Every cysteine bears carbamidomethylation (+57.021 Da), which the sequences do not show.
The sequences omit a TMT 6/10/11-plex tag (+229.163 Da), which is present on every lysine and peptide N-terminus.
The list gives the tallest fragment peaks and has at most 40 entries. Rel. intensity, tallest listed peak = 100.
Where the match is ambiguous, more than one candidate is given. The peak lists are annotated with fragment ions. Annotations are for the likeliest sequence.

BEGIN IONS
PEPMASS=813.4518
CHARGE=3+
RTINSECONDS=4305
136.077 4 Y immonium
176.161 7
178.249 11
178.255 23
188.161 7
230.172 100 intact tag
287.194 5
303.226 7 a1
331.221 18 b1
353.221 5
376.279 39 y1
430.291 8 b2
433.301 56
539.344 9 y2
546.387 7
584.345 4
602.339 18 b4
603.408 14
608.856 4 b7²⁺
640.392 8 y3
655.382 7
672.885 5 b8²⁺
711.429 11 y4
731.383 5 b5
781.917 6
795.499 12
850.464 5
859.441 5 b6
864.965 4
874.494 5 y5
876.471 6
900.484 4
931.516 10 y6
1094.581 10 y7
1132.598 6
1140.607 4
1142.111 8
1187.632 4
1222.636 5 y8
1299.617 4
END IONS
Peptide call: TVGDEQKQYGYATYK - confident
Calculated monoisotopic mass: 2437.3098 Da | Intensity explained: 57% | Bond coverage: 13 of 14 | Source protein: Putative cell wall binding repeat 2-containing protein (Dhaf_4483, B8FWI6) | Order taken from the database: G3-D4

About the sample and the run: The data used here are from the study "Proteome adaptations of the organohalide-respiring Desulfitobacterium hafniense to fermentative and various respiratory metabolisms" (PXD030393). Sample species: Desulfitobacterium hafniense DCB-2. The sample: strain: DCB-2; material: cells; extract: OFF-Gel peptide fraction; fraction: 05. Proteolysis was carried out with trypsin. The instrument in this experiment was Orbitrap Fusion Lumos; ions were fragmented by HCD.